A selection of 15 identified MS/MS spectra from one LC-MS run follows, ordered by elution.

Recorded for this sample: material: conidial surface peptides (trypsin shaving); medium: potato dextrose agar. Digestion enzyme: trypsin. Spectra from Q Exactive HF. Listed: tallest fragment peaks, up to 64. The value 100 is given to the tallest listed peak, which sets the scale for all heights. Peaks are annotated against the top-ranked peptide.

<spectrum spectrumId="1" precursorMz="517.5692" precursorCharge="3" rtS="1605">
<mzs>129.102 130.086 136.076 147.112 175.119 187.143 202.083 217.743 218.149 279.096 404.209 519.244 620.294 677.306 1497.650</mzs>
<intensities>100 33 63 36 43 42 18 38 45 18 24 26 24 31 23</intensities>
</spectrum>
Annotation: {"y1": 147.112, "y2": 218.149, "y4": 404.209, "y5": 519.244, "y6": 620.294, "y7": 677.306, "b2^2": 129.102, "y1-NH3": 130.086}
Candidates:
* KKGDSDNEGTDGEAK [99%]

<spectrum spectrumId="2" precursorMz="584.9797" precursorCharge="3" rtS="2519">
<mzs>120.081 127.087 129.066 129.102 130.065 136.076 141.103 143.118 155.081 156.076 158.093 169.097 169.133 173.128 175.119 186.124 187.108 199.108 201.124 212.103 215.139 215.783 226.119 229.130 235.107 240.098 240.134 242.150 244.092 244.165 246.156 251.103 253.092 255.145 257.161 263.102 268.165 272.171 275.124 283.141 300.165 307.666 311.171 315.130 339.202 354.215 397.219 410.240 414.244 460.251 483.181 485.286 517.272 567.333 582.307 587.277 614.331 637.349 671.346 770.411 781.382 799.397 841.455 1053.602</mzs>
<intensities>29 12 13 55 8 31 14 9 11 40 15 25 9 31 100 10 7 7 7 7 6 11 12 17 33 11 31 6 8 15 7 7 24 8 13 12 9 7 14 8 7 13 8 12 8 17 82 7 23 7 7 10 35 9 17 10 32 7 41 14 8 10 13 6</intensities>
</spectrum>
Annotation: {"y1": 175.119, "y4": 460.251, "y5": 517.272, "y6": 614.331, "y6^2": 307.666, "y7": 671.346, "y8": 770.411, "y9": 841.455, "y11": 1053.602, "b7": 799.397, "y1-NH3": 158.093, "b2-H2O": 240.098, "b4-H2O": 483.181, "b7-H2O": 781.382, "GPG internal": 212.103, "PGA internal": 226.119, "GPGA internal": 283.141, "VGPG internal": 311.171, "NEA internal": 315.130}
Candidates:
* EQNEAKVLAVGPGAVDR [99%]

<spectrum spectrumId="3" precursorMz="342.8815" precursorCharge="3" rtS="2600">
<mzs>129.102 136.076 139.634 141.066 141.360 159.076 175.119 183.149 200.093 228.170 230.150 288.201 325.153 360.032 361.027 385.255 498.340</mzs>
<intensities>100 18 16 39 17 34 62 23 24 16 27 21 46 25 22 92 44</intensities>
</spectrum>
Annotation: {"y1": 175.119, "y2": 288.201, "y3": 385.255, "y4": 498.340, "b2": 230.150}
Candidates:
* KTAIDLPIR [99%]

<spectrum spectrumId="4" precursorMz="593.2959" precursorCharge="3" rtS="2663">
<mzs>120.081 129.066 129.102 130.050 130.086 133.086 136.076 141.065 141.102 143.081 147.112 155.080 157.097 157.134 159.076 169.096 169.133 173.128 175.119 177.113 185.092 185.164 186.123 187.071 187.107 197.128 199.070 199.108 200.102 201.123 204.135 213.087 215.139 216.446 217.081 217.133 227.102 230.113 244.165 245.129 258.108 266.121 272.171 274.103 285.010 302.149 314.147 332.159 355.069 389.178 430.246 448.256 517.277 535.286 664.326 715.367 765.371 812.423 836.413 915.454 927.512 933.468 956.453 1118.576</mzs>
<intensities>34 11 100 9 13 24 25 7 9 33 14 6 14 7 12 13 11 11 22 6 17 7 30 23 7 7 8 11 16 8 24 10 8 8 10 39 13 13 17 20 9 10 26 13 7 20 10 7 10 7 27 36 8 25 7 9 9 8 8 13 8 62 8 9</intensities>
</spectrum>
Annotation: {"y1": 147.112, "y2": 204.135, "y4": 448.256, "y5": 535.286, "y6": 664.326, "y7": 765.371, "y8": 836.413, "y9": 933.468, "y11": 1118.576, "b2": 143.081, "b3": 200.102, "y1-H2O": 129.102, "y1-NH3": 130.086, "y2-H2O": 186.123, "y2-NH3": 187.107, "y4-H2O": 430.246, "y5-H2O": 517.277, "y9-H2O": 915.454, "AGE internal": 258.108, "GES internal": 274.103, "PFG internal": 302.149, "SPF-H2O internal": 314.147, "SPF internal": 332.159, "SPFG internal": 389.178, "imm(F)": 120.081}
Candidates:
* AAGESPFGKPATESPFGK [99%]

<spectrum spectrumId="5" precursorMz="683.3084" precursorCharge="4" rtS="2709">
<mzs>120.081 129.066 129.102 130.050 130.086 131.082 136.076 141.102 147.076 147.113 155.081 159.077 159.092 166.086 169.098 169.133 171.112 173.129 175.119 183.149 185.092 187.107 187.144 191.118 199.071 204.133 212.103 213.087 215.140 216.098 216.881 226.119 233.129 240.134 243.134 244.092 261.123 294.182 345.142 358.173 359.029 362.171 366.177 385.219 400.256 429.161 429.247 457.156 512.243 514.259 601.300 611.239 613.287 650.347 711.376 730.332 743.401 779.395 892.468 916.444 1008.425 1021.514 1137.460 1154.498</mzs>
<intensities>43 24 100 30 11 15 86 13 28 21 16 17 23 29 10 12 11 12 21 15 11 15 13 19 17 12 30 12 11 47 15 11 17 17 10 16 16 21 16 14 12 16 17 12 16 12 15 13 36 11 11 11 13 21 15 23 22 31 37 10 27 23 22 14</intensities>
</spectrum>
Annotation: {"y1": 147.076, "y2": 261.123, "y3": 358.173, "y5": 512.243, "y6": 613.287, "b3": 385.219, "b4": 514.259, "b5": 601.300, "b6": 730.332, "b8": 1008.425, "b9": 1137.460, "y1-H2O": 129.066, "y1-NH3": 130.050, "y2-NH3": 244.092, "PYT internal": 362.171, "PGPN internal": 366.177, "imm(Y)": 136.076}
Candidates:
* RLDESEYDEKVEYSNPYTPGPNQ [99%]
Likely also present: TNEELEEQVFK [z=2] - y1 147.113, b2 216.098, y2 294.182, b3 345.142, y5 650.347, y6 779.395, y8 1021.514

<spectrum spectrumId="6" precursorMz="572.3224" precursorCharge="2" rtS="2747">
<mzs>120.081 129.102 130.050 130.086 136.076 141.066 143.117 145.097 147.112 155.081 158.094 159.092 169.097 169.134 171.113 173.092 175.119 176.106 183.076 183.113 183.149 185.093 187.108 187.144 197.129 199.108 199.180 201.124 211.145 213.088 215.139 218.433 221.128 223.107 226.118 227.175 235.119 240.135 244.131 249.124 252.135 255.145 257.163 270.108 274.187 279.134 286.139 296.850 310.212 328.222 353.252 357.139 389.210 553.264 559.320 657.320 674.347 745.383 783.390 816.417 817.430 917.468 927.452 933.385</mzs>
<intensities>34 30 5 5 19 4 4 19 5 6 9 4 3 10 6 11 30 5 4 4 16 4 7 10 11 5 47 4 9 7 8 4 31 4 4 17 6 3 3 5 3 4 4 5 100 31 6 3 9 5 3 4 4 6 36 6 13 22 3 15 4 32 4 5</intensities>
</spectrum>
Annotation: {"y1": 175.119, "y2": 274.187, "y3": 389.210, "y5": 559.320, "y6": 674.347, "y7": 745.383, "y8": 816.417, "y9": 917.468, "b2": 227.175, "b3": 328.222, "y1-NH3": 158.094, "y2-NH3": 257.163, "y6-NH3": 657.320, "b3-H2O": 310.212, "a2": 199.180, "GI-CO internal": 143.117, "TA-CO internal": 145.097, "TA-H2O internal": 155.081, "GI internal": 171.113, "TA internal": 173.092, "LT-CO internal": 187.144, "LT-H2O internal": 197.129, "LT internal": 215.139, "TAA-H2O internal": 226.118, "TAA internal": 244.131, "DGI internal": 286.139}
Candidates:
* LLTAADGIDVR [99%]

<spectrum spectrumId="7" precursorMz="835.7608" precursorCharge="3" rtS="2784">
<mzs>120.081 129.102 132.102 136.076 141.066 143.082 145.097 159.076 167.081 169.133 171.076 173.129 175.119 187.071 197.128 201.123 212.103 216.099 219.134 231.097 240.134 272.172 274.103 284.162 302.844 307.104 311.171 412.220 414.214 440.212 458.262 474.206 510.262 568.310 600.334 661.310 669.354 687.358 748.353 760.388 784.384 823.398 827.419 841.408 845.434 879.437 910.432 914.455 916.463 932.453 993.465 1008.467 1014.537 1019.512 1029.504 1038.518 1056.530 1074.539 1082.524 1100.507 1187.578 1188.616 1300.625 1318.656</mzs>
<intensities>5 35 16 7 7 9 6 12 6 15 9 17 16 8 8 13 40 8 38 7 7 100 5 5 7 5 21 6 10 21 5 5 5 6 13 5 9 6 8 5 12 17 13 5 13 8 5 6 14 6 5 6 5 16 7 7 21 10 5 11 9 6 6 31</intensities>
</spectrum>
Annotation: {"y1": 132.102, "y2": 219.134, "y9": 879.437, "y10": 1008.467, "y13": 1318.656, "b2": 143.082, "b6": 600.334, "b7": 687.358, "b9": 845.434, "b10": 916.463, "b12": 1074.539, "b25^2": 1187.578, "y2-H2O": 201.123, "y13-H2O": 1300.625, "b7-H2O": 669.354, "b9-H2O": 827.419, "b9-H2O^2": 414.214, "b12-H2O": 1056.530, "TDG internal": 274.103, "PNV internal": 311.171, "SIPN internal": 412.220, "PNVE internal": 440.212, "KTDL internal": 458.262, "PNVEK internal": 568.310}
Candidates:
* AAKTDLSGTAASIPNVEKTDGSTASL [90%]

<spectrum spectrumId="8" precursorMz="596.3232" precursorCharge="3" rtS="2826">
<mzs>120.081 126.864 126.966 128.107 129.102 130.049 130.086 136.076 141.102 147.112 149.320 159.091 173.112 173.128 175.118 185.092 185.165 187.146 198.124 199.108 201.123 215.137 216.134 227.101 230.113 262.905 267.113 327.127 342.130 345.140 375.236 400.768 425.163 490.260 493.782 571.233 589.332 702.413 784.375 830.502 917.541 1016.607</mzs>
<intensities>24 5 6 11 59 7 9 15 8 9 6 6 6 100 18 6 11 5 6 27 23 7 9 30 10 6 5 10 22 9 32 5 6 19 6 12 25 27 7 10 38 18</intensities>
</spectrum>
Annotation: {"y1": 175.118, "y3": 375.236, "y4": 490.260, "y5": 589.332, "y6": 702.413, "y7": 830.502, "y8": 917.541, "y9": 1016.607, "b2": 201.123, "a2": 173.128, "SK-H2O internal": 198.124, "PE-CO internal": 199.108, "SK internal": 216.134, "PE internal": 227.101, "TQ internal": 230.113, "DTQ-H2O internal": 327.127, "PED internal": 342.130, "DTQ internal": 345.140, "PEDTQ internal": 571.233}
Candidates:
* TVPEDTQVSKLVDVTR [99%]

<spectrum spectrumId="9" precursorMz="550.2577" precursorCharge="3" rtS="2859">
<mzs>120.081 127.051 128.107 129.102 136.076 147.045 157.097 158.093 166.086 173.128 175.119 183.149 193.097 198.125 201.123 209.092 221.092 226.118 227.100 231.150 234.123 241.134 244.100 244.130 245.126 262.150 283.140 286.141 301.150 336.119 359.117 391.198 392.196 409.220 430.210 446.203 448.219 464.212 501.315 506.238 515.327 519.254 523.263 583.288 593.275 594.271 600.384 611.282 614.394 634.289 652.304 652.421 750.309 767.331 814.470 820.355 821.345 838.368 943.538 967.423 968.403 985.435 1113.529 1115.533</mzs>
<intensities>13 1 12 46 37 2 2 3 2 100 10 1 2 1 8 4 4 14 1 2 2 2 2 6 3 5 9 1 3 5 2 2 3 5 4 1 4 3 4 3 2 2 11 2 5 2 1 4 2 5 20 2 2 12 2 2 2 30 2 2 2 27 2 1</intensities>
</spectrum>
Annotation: {"y1": 175.119, "y2": 262.150, "y3": 409.220, "y4": 523.263, "y5": 652.304, "y6": 767.331, "y7": 838.368, "y8": 985.435, "y9": 1113.529, "b2": 201.123, "y1-NH3": 158.093, "y2-NH3": 245.126, "y3-NH3": 392.196, "y4-NH3": 506.238, "y5-H2O": 634.289, "y6-NH3": 750.309, "y7-H2O": 820.355, "y7-NH3": 821.345, "y8-H2O": 967.423, "y8-NH3": 968.403, "a2": 173.128, "YG-CO internal": 193.097, "YG internal": 221.092, "DK internal": 244.130, "GDK internal": 301.150, "YGD internal": 336.119, "DEN internal": 359.117, "DKF internal": 391.198, "GDKF internal": 448.219, "YGDK internal": 464.212, "imm(F)": 120.081, "imm(Y)": 136.076}
Candidates:
* SIYGDKFADENFSR [99%]

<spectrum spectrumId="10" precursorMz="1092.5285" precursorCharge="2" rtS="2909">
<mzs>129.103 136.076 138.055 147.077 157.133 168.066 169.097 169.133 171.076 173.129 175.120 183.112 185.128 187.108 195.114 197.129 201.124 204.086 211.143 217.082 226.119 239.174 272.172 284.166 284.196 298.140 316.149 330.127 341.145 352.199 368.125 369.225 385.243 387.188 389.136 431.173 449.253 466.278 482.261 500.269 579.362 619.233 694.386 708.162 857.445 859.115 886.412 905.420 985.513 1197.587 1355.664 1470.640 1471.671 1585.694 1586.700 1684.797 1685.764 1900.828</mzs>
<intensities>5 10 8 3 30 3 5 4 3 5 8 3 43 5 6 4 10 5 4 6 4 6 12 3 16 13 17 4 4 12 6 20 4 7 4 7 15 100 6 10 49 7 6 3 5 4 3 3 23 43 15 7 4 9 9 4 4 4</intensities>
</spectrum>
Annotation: {"y1": 175.120, "y2": 272.172, "y3": 369.225, "y4": 466.278, "y5": 579.362, "y6": 694.386, "y7": 857.445, "y8": 985.513, "y10": 1197.587, "y12": 1355.664, "y14": 1585.694, "y15": 1684.797, "y17": 1900.828, "b2": 185.128, "b3": 284.196, "b4": 385.243, "b5": 500.269, "b9": 886.412, "y3-NH3": 352.199, "y4-NH3": 449.253, "b5-H2O": 482.261, "a2": 157.133, "VT-CO internal": 173.129, "VT-H2O internal": 183.112, "PP internal": 195.114, "VT internal": 201.124, "LP internal": 211.143, "TD internal": 217.082, "VTD-H2O internal": 298.140, "VTD internal": 316.149, "DVD internal": 330.127, "PDQ internal": 341.145, "TDVD internal": 431.173, "PDQYD internal": 619.233, "imm(Y)": 136.076, "y14 iso1": 1586.700}
Candidates:
* AIVTDVDDGTPDQYDLPPPR [99%]

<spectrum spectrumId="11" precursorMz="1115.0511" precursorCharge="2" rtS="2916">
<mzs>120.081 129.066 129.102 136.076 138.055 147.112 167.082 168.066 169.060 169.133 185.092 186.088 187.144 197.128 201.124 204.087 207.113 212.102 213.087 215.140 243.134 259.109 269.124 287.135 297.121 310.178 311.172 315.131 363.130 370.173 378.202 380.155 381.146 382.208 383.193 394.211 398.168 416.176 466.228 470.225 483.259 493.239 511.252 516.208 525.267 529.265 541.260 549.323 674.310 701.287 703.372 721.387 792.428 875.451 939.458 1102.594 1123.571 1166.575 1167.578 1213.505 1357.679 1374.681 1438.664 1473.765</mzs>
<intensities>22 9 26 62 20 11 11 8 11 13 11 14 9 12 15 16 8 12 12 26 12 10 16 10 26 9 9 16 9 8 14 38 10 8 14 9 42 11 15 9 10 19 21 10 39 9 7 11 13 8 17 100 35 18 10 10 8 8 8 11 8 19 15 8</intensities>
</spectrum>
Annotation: {"y1": 147.112, "y2": 310.178, "y5": 525.267, "y7": 721.387, "y8": 792.428, "y9": 939.458, "y12": 1166.575, "b3": 315.131, "b4": 416.176, "b5": 529.265, "y1-H2O": 129.102, "y7-H2O": 703.372, "y12-CH4SO": 1102.594, "y16-CH4SO": 1473.765, "b2-H2O": 169.060, "b3-H2O": 297.121, "b4-H2O": 398.168, "b5-H2O": 511.252, "b6-H2O": 674.310, "a3": 287.135, "PV-CO internal": 169.133, "GQ internal": 186.088, "TL-CO internal": 187.144, "PV internal": 197.128, "TL internal": 215.140, "PVGG internal": 311.172, "TLY internal": 378.202, "imm(Y)": 136.076, "y12 iso1": 1167.578}
Candidates:
* EGQTLYVGTNGGLM(ox)APVGGTYK [90%]

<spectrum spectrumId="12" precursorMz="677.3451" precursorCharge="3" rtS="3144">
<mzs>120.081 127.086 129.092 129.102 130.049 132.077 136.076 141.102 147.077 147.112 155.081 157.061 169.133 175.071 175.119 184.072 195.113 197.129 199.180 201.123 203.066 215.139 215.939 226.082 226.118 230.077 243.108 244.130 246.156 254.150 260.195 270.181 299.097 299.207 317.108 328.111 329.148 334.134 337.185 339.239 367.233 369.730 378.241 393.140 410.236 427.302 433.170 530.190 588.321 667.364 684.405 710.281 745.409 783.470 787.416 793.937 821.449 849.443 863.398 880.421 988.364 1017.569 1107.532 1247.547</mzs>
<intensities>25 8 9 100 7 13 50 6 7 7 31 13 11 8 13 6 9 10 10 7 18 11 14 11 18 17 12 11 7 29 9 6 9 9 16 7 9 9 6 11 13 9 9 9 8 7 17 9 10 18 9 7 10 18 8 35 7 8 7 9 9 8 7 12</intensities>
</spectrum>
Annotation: {"y2": 260.195, "y10": 1247.547, "b3": 299.207, "b4": 427.302, "b6": 684.405, "b7": 783.470, "b3-H2O^2": 141.102, "imm(Y)": 136.076}
Candidates:
* KGLKEQVPGYDNYYDKL [90%]

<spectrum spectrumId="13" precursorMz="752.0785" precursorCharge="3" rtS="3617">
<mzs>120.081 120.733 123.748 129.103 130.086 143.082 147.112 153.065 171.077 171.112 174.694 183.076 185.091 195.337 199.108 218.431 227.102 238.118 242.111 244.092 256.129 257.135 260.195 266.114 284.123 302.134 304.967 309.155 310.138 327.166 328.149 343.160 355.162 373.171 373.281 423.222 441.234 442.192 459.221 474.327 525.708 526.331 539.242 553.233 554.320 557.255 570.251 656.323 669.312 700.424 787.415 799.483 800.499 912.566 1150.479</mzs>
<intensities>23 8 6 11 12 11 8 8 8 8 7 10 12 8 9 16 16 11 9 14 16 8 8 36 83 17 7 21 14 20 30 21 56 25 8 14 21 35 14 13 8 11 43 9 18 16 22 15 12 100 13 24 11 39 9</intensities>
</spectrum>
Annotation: {"y1": 147.112, "y2": 260.195, "y3": 373.281, "y4": 474.327, "y6": 700.424, "y7": 799.483, "y8": 912.566, "b3": 302.134, "b4": 373.171, "y1-H2O": 129.103, "y1-NH3": 130.086, "b2-H2O": 183.076, "b3-H2O": 284.123, "b4-H2O": 355.162, "b6-H2O": 557.255, "b7-H2O": 656.323, "PT-CO internal": 171.112, "PT internal": 199.108, "PE internal": 227.102, "QD internal": 244.092, "PTQ-H2O internal": 309.155, "PET-H2O internal": 310.138, "PTQ internal": 327.166, "PET internal": 328.149, "DQV internal": 343.160, "PETL internal": 441.234, "PTQD internal": 442.192, "PETLL internal": 554.320, "PTQDQ internal": 570.251}
Candidates:
* (ac)-ASTATTVPTQDQVLVPETLLK [90%]

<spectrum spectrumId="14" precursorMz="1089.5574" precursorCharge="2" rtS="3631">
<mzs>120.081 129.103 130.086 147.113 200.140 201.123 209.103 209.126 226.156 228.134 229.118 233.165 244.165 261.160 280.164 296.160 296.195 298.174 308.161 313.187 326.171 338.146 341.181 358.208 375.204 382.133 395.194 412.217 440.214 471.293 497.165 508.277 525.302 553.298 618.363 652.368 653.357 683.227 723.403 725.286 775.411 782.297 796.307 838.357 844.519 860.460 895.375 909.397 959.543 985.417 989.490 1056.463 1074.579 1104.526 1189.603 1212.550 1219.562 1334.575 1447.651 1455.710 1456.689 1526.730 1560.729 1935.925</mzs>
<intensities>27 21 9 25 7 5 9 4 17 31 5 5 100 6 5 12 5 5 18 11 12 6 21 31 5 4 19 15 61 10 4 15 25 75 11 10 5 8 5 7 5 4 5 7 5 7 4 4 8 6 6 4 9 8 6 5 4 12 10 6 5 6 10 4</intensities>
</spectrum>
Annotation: {"y1": 147.113, "y5": 618.363, "y7": 844.519, "y8": 959.543, "y9": 1074.579, "b10": 1104.526, "b11": 1219.562, "b12": 1334.575, "b13": 1447.651, "b14": 1560.729, "y1-H2O": 129.103, "y1-NH3": 130.086, "imm(F)": 120.081}
Candidates:
* M(ox)IQGSRNFPGDDLLVQMIK [90%]

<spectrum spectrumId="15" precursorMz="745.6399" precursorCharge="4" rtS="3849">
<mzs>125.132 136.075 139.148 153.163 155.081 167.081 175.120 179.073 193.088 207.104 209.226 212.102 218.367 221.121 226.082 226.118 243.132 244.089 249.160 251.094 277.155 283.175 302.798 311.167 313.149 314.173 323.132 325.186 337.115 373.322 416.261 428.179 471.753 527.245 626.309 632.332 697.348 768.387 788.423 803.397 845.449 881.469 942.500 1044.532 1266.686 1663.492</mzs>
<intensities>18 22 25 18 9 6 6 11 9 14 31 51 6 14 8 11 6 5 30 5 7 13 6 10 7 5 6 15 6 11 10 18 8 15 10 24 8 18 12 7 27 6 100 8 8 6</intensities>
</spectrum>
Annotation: {"y1": 175.120, "y4": 416.261, "y6": 632.332, "y8": 788.423, "y9": 845.449, "y10": 942.500, "y10^2": 471.753, "y13": 1266.686, "b2": 277.155, "b7": 803.397, "b10": 1044.532, "a2": 249.160, "PGG internal": 212.102, "PQS internal": 313.149, "DVV internal": 314.173, "PNI internal": 325.186, "PQSD internal": 428.179, "PQSDV internal": 527.245, "imm(Y)": 136.075}
Candidates:
* YLPQSDVVAAIEALNEPNIPGGVSEAGLR [90%]